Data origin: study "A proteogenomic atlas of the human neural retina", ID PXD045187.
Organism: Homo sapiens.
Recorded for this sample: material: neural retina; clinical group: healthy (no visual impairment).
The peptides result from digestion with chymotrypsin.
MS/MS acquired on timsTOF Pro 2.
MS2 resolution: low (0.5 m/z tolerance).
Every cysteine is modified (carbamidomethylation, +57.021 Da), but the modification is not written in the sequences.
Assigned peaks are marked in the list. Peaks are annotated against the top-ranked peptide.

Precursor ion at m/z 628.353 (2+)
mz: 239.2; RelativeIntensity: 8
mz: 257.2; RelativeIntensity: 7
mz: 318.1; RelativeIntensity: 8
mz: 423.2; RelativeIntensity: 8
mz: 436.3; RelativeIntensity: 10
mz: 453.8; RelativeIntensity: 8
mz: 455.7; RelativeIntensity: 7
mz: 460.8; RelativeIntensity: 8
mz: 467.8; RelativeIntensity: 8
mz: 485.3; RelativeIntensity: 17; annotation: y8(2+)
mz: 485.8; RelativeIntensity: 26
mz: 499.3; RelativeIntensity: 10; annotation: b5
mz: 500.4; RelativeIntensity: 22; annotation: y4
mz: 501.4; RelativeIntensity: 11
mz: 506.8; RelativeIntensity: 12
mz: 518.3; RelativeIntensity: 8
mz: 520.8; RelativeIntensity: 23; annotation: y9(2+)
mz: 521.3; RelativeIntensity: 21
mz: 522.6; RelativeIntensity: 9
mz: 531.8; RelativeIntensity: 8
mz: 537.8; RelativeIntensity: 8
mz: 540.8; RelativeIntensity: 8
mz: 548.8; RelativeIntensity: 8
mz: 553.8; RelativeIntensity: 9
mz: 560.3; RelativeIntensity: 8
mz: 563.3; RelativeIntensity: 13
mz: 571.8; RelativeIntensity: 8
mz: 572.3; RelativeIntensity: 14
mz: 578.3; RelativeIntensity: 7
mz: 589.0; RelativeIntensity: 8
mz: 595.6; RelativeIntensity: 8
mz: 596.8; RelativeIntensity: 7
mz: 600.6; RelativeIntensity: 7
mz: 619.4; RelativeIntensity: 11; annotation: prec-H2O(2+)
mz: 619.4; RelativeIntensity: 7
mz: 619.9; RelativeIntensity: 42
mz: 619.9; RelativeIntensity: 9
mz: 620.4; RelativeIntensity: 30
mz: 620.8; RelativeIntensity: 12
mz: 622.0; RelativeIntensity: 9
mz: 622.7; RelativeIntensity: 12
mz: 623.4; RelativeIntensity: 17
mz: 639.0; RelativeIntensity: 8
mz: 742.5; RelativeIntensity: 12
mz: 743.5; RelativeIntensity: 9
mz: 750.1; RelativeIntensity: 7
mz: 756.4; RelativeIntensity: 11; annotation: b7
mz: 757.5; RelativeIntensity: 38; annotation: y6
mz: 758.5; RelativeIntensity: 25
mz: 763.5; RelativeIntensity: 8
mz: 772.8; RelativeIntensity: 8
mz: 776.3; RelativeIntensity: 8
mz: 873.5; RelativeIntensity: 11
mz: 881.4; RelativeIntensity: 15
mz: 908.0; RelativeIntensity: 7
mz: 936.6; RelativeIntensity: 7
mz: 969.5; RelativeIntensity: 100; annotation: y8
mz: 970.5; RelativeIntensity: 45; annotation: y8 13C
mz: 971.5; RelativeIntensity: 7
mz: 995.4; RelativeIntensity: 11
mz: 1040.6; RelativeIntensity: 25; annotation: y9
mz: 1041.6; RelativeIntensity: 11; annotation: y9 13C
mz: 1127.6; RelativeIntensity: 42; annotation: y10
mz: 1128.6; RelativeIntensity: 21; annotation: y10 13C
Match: KSAPDQEVRIL
Confidence in the match: 99%
PTMs: none; Chemical formula: C54H94N16O18; Calculated monoisotopic mass: 1254.6932 Da; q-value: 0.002; Protein match: ADP-ribosylation factor-like protein 3 (ARL3, P36405); Location: 11-21; Organism: Homo sapiens; Observed mass: 1254.691 Da; Order not fixed by the main ion series: P4-D5, Q6-E7, V8-L11